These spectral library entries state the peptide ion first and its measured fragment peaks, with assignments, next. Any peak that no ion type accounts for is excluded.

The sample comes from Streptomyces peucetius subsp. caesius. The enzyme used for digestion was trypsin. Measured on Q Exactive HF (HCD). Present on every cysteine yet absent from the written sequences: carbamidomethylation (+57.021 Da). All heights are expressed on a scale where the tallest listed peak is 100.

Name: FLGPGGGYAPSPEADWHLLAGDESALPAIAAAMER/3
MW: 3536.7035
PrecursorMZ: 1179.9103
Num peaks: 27
269.1251 8 internal GPGG
286.1508 7 y2-H2O
432.1866 8 internal PGGGY
489.2099 10 y4-NH3
503.2247 13 internal PGGGYA
506.2385 7 y4
560.2458 16 y5-NH3
577.2767 10 y5
597.2490 8 internal PSPEAD
648.3150 17 y6
731.3519 6 b8-H2O
749.3624 7 b8
802.3889 12 b9-H2O
820.3980 13 b9
929.4874 100 y9
1042.5730 18 y10
1113.6105 14 y11
1200.6412 20 y12
1267.6206 7 y24++
1329.6848 20 y13
1359.6653 20 y26++
1395.1915 8 y27++
1444.7104 8 y14
1501.7322 45 y15
1572.7695 41 y16
1685.8512 30 y17
1798.9421 13 y18
Match probability: 0.99

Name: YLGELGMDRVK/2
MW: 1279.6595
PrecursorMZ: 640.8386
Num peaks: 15
129.1025 33 y1-H2O
130.0866 9 y1-NH3
136.0760 100 imm(Y)
147.1130 16 y1
171.1130 7 internal LG
187.0716 8 internal GE
249.1600 76 a2
277.1551 25 b2
300.1553 11 internal LGE
334.1765 10 b3
402.2817 11 y3
502.7649 10 y9++
705.3726 36 y6
818.4577 26 y7
1004.5203 57 y9
Match probability: 0.99